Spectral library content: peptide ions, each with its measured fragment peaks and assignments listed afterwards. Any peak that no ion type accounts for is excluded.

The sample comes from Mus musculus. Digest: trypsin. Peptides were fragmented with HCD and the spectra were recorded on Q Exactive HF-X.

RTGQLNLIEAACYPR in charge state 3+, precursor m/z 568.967
MZ:392.226, rel:30, label:b7++
MZ:443.235, rel:19, label:b4
MZ:538.241, rel:19, label:y4
MZ:609.279, rel:31, label:y5
MZ:670.364, rel:70, label:b6
MZ:680.323, rel:43, label:y6
MZ:755.445, rel:29, label:a7
MZ:783.449, rel:66, label:b7
MZ:809.363, rel:100, label:y7
MZ:922.433, rel:24, label:y8
Est. probability: 99%

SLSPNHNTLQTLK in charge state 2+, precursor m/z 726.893
MZ:110.071, rel:13, label:imm(H)
MZ:129.102, rel:54, label:y1-H2O
MZ:130.086, rel:18, label:y1-NH3
MZ:147.113, rel:46, label:y1
MZ:173.128, rel:65, label:a2
MZ:201.123, rel:57, label:b2
MZ:212.103, rel:19, label:internal PN
MZ:260.197, rel:26, label:y2
MZ:288.155, rel:21, label:b3
MZ:361.244, rel:31, label:y3
MZ:477.771, rel:24, label:y8++
MZ:489.304, rel:11, label:y4
MZ:534.791, rel:18, label:y9++
MZ:574.312, rel:16, label:y10-H2O++
MZ:574.808, rel:38, label:y10-NH3++
MZ:583.320, rel:100, label:y10++
MZ:602.387, rel:8, label:y5
MZ:617.829, rel:12, label:y11-H2O++
MZ:618.326, rel:16, label:y11-NH3++
MZ:626.835, rel:83, label:y11++
MZ:717.886, rel:19, label:precursor-H2O++
MZ:718.383, rel:30, label:precursor-NH3++
MZ:817.478, rel:27, label:y7
MZ:851.393, rel:9, label:b8
MZ:954.534, rel:27, label:y8
MZ:964.488, rel:17, label:b9
MZ:1068.584, rel:11, label:y9
MZ:1092.545, rel:14, label:b10
MZ:1165.627, rel:33, label:y10
MZ:1175.583, rel:13, label:b11-H2O
MZ:1193.589, rel:11, label:b11
MZ:1252.652, rel:13, label:y11
Est. probability: 99%

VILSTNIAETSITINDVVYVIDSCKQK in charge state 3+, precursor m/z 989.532
MZ:213.160, rel:100, label:b2
MZ:215.139, rel:17, label:internal IT
MZ:326.243, rel:22, label:b3
MZ:416.213, rel:24, label:internal LSTN
MZ:593.309, rel:39, label:y5
MZ:628.368, rel:17, label:b6
MZ:708.332, rel:49, label:y6
MZ:741.453, rel:20, label:b7
MZ:821.417, rel:62, label:y7
MZ:920.487, rel:53, label:y8
MZ:1013.523, rel:29, label:y18++
MZ:1078.057, rel:20, label:y19++
MZ:1083.552, rel:95, label:y9
MZ:1113.576, rel:58, label:y20++
MZ:1182.618, rel:63, label:y10
MZ:1281.687, rel:25, label:y11
MZ:1378.702, rel:21, label:y12-H2O
MZ:1396.715, rel:27, label:y12
MZ:1401.721, rel:23, label:b26-H2O++
MZ:1510.760, rel:73, label:y13
MZ:1623.843, rel:33, label:y14
MZ:1724.888, rel:66, label:y15
Est. probability: 99%